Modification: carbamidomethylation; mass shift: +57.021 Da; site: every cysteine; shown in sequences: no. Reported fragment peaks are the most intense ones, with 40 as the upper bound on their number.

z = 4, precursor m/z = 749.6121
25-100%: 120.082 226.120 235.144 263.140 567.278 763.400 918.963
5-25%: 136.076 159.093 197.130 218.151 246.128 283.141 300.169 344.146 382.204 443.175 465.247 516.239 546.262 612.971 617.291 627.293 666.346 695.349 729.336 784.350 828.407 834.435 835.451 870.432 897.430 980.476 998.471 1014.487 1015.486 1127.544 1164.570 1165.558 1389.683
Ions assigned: 218.151 is y2, 567.278 is y5, 666.346 is y6, 763.400 is y7, 382.204 is y7^2, 834.435 is y8, 1164.570 is y11, 1389.683 is y13, 695.349 is y13^2, 344.146 is b3, 516.239 is b5, 784.350 is b8, 897.430 is b9, 998.471 is b10, 980.476 is b10-H2O, 1127.544 is b11-H2O, 197.130 is int PV, 226.120 is int PQ, 283.141 is int PQG, 443.175 is int PQGC, 617.291 is int PVSFDA, 627.293 is int PQGCLA, 120.082 is imm F
Rank 1: IDDTAGPNLTFSTCLPQGCLAPVSFDAK
Conf.: 90%
Next best: none found
Modified residues: only the fixed ones
Formula: C130H203N33O44S2
Monoisotopic mass: 2994.4103 Da
Precursor mass error: +3.0 ppm
Bonds covered: 12 of 27
Protein: Invasion protein B homolog BruAb1_0366 (BruAb1_0366, Q57F20)
Species: Brucella abortus
Order not fixed by the main ion series: I1-D3, T4-A5, G6-N8, F11-L15, P16-Q17, G18-L20, S24-D26, A27-K28

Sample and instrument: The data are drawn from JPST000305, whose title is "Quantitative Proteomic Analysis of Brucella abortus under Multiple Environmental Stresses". The specimen is from Brucella abortus. The sample: strain: 104-M; material: cells. Digestion of the proteins employed trypsin. Measurements were performed with Q Exactive as the instrument.